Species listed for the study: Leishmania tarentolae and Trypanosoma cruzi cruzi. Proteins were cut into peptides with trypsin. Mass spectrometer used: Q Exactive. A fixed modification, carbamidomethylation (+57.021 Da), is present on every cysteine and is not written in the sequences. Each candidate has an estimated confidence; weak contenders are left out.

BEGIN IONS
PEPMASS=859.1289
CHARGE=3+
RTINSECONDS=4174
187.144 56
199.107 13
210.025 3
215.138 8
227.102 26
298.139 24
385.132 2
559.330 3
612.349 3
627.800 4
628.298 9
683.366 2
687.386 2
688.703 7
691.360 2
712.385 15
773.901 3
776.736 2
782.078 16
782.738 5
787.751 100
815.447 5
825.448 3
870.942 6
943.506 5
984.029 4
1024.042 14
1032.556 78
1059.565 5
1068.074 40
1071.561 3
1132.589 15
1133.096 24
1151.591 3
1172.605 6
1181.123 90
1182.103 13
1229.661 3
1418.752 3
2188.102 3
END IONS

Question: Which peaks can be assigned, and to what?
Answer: a2 = 187.144, internal PE-CO = 199.107, b2 = 215.138, internal PE = 227.102, internal PEA = 298.139, y4 = 559.330, y5 = 687.386, y19(3+) = 787.751, y6 = 815.447, y20(3+) = 825.448, y13(2+) = 870.942, y7 = 943.506, y15(2+) = 984.029, y16-NH3(2+) = 1024.042, y16(2+) = 1032.556, y17-NH3(2+) = 1059.565, y17(2+) = 1068.074, y8 = 1071.561, y18(2+) = 1132.589, y18(2+) iso1 = 1133.096, y19-NH3(2+) = 1172.605, y19(2+) = 1181.123

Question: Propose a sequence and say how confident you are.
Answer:
1) TLPEAPLIREQQQQQQQQQKR | 0.99